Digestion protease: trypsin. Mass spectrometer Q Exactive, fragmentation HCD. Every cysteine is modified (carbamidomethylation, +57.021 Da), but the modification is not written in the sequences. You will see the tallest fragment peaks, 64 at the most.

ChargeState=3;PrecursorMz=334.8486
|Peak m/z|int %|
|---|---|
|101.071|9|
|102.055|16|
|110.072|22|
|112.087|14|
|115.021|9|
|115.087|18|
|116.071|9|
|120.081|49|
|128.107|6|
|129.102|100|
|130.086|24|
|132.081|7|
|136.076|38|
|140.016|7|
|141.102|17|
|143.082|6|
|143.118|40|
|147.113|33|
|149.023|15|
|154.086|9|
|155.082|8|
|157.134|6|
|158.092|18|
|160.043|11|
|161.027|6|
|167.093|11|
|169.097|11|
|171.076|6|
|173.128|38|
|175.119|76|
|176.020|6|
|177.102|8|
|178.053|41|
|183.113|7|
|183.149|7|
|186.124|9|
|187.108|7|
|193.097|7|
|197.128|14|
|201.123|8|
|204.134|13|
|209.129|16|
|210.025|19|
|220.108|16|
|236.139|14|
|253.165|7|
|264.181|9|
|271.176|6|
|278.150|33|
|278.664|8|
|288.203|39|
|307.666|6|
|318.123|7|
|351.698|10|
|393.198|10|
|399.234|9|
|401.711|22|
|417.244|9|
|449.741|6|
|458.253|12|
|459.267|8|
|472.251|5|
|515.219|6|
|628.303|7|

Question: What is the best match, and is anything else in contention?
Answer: SLRDNELR
Estimated confidence: near certain

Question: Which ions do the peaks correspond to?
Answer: imm(E) (102.06) | imm(R-NH3) (112.09) | y1-NH3 (158.09) | a2 (173.13) | y1 (175.12) | b2-H2O (183.11) | b2 (201.12) | y3^2+ (209.13) | y2-NH3 (271.18) | y2 (288.20) | y6-NH3^2+ (393.20) | y3-H2O (399.23) | y6^2+ (401.71) | y3 (417.24) | y7-NH3^2+ (449.74) | y7^2+ (458.25) | b4 (472.25) | internal RDNE (515.22) | y5-H2O (628.30)

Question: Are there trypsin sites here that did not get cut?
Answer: No cut occurred after R3, so the count is 1.

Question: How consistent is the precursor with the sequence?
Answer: From the calculated m/z, 334.8491, an error of -1.4 ppm follows.

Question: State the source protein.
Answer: VWFD domain-containing protein (A0A1I8IQU4), residues 1503 to 1510; number of other genes with the same peptide: 2.